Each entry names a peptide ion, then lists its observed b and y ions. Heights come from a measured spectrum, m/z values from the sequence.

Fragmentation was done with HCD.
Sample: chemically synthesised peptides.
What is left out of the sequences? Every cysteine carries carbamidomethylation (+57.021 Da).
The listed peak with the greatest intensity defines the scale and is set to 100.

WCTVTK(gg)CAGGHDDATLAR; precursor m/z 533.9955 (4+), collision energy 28
175.119/4 (y1)
246.156/4 (y2)
347.117/17 (b2)
359.240/9 (y3)
415.188/6 (y12+++)
445.713/5 (b6++)
448.165/4 (b3)
449.723/7 (y8++)
460.288/12 (y4)
478.233/6 (y9++)
495.900/19 (y13+++)
506.744/50 (y10++)
525.728/12 (b7++)
529.583/27 (y14+++)
531.325/12 (y5)
542.263/66 (y11++)
547.233/6 (b4)
562.606/6 (y15+++)
596.288/19 (y16+++)
622.278/100 (y12++)
646.352/11 (y6)
648.281/7 (b5)
649.632/30 (y17+++)
743.347/20 (y13++)
761.379/14 (y7)
793.871/32 (y14++)
843.405/6 (y15++)
890.419/2 (b6)
898.438/2 (y8)
1012.481/5 (y10)
1083.518/2 (y11)

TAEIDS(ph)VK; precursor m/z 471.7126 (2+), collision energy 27
147.113/12 (y1)
173.092/100 (b2)
246.181/7 (y2)
302.135/21 (b3)
413.180/6 (y3)
415.219/3 (b4)
421.189/5 (y7++)
528.207/16 (y4)
641.291/40 (y5)
770.333/77 (y6)
841.370/21 (y7)

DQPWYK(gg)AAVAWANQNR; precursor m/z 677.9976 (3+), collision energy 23
175.119/1 (y1)
244.093/40 (b2)
289.162/3 (y2)
341.146/2 (b3)
394.694/11 (y6++)
417.220/1 (y3)
430.212/8 (y7++)
479.746/3 (y8++)
527.225/3 (b4)
531.263/18 (y4)
537.754/4 (b8++)
587.288/6 (b9++)
602.300/28 (y5)
622.807/7 (b10++)
671.852/5 (y11++)
690.288/5 (b5)
715.846/5 (b11++)
751.365/3 (b12++)
753.384/7 (y12++)
788.380/31 (y6)
846.424/5 (y13++)
859.417/21 (y7)
894.950/100 (y14++)
958.485/6 (y8)
1029.522/2 (y9)
1074.500/3 (b8)
1100.560/1 (y10)
1173.569/2 (b9)
1244.606/5 (b10)

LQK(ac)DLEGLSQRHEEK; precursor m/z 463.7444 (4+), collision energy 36
147.113/27 (y1)
242.150/53 (b2)
264.145/6 (b4++)
276.155/25 (y2)
361.856/2 (y9+++)
385.208/1 (b6++)
405.198/15 (y3)
412.255/31 (b3)
413.712/6 (y6++)
457.228/54 (y7++)
470.261/2 (b8++)
513.770/17 (y8++)
527.282/78 (b4)
542.281/100 (y9++)
606.802/27 (y10++)
640.366/13 (b5)
663.344/5 (y11++)
698.358/10 (y5)
720.857/5 (y12++)
826.430/7 (b7)
913.449/28 (y7)
1083.554/2 (y9)

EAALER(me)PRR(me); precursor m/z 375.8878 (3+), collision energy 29
189.135/98 (y1)
201.087/20 (b2)
272.124/4 (b3)
306.706/36 (y4++)
371.228/17 (y5++)
427.770/31 (y6++)
463.288/100 (y7++)
469.264/40 (b8++)
498.807/60 (y8++)

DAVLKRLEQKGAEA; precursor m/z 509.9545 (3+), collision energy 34
187.071/53 (b2)
219.098/4 (y2)
286.140/24 (b3)
290.135/1 (y3)
342.214/1 (b6++)
347.156/1 (y4)
399.224/2 (b4)
463.277/1 (b8++)
475.251/7 (y5)
501.272/9 (y9++)
527.319/6 (b5)
565.320/47 (y10++)
591.354/5 (b10++)
603.310/3 (y6)
619.864/6 (b11++)
621.862/100 (y11++)
655.383/11 (b12++)
671.396/46 (y12++)
706.915/3 (y13++)
719.904/4 (b13++)
732.352/1 (y7)
845.436/1 (y8)
925.547/1 (b8)
1053.605/2 (b9)

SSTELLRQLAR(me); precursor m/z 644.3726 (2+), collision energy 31
175.071/4 (b2)
189.135/98 (y1)
260.172/13 (y2)
276.119/3 (b3)
373.256/10 (y3)
405.162/21 (b4)
442.295/59 (y7++)
458.248/3 (b8++)
501.314/25 (y4)
506.817/4 (y8++)
518.246/8 (b5)
557.341/10 (y9++)
787.431/12 (b7)
915.489/14 (b8)
1028.573/20 (b9)
1099.611/100 (b10)

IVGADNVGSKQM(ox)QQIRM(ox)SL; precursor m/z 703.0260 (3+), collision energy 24
132.102/1 (y1)
213.160/45 (b2)
270.181/11 (b3)
341.218/3 (b4)
456.245/2 (b5)
522.270/6 (y4)
570.288/1 (b6)
635.354/3 (y5)
647.834/2 (y10++)
669.357/3 (b7)
691.350/3 (y11++)
719.861/31 (y12++)
763.413/3 (y6)
769.395/7 (y13++)
826.416/9 (y14++)
883.930/16 (y15++)
891.472/2 (y7)
919.448/5 (y16++)
947.959/100 (y17++)
997.493/11 (y18++)
1038.507/2 (y8)
1166.566/1 (y9)

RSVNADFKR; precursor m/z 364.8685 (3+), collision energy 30
175.119/47 (y1)
225.645/100 (y3++)
244.140/24 (b2)
283.158/10 (y4++)
303.214/66 (y2)
318.677/9 (y5++)
343.209/71 (b3)
450.282/70 (y3)
457.252/90 (b4)
528.289/22 (b5)
565.309/48 (y4)
636.346/28 (y5)
643.316/53 (b6)
750.389/7 (y6)

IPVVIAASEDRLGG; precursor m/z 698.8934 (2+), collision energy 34
211.144/58 (b2)
310.213/46 (b3)
402.246/25 (y4)
409.281/57 (b4)
517.273/15 (y5)
522.365/7 (b5)
576.325/1 (b11++)
593.402/3 (b6)
642.351/5 (y13++)
646.315/6 (y6)
733.348/29 (y7)
804.385/53 (y8)
875.422/100 (y9)
988.506/84 (y10)
1087.574/61 (y11)
1186.643/28 (y12)
1283.695/11 (y13)

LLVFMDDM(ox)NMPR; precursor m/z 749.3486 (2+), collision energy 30
175.119/7 (y1)
227.175/100 (b2)
272.172/27 (y2)
326.244/22 (b3)
403.212/3 (y3)
513.196/4 (y8++)
517.255/4 (y4)
586.730/15 (y9++)
636.265/3 (y10++)
664.291/4 (y5)
779.317/14 (y6)
894.344/30 (y7)
1025.385/50 (y8)
1172.453/67 (y9)
1271.522/23 (y10)

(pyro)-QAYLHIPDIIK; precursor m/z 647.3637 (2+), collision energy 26
147.113/46 (y1)
260.197/20 (y2)
346.140/8 (b3)
373.281/33 (y3)
418.255/47 (y7++)
459.224/3 (b4)
461.227/2 (b8++)
474.797/14 (y8++)
488.308/2 (y4)
556.329/10 (y9++)
585.361/100 (y5)
596.283/83 (b5)
698.445/54 (y6)
709.367/85 (b6)
835.504/38 (y7)
921.446/34 (b8)
948.588/3 (y8)
1034.531/39 (b9)
1147.615/28 (b10)

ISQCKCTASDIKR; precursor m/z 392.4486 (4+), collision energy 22
175.119/1 (y1)
201.123/2 (b2)
208.653/16 (y3++)
303.214/3 (y2)
309.682/2 (y5++)
345.201/1 (y6++)
395.725/2 (y7++)
413.538/3 (y10+++)
416.298/1 (y3)
456.224/7 (y11+++)
475.740/2 (y8++)
485.234/100 (y12+++)
531.325/2 (y4)
539.787/1 (y9++)
576.245/2 (b10++)
618.357/6 (y5)
619.803/9 (y10++)
689.394/2 (y6)